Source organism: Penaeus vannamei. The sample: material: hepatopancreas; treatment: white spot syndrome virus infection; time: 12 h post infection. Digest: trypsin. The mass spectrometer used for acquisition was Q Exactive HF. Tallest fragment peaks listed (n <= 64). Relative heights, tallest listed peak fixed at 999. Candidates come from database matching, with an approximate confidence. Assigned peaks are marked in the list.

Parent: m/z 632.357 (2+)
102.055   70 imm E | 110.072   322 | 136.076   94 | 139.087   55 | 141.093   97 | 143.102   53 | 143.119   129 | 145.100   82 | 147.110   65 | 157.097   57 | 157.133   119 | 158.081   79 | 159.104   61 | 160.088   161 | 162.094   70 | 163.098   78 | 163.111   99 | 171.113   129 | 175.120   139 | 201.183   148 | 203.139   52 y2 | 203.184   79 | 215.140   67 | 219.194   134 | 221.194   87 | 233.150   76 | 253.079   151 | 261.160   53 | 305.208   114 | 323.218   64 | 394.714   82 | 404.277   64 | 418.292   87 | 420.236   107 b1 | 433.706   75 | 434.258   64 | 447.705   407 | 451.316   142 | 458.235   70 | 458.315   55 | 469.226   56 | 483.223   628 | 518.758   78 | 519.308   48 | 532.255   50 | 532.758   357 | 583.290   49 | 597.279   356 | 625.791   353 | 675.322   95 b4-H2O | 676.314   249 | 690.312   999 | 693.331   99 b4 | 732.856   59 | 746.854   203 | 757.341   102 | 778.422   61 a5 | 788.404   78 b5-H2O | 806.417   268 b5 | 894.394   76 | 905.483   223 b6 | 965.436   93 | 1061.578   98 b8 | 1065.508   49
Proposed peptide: [iTRAQ8plex]-DEGSLVVGLA
How sure: medium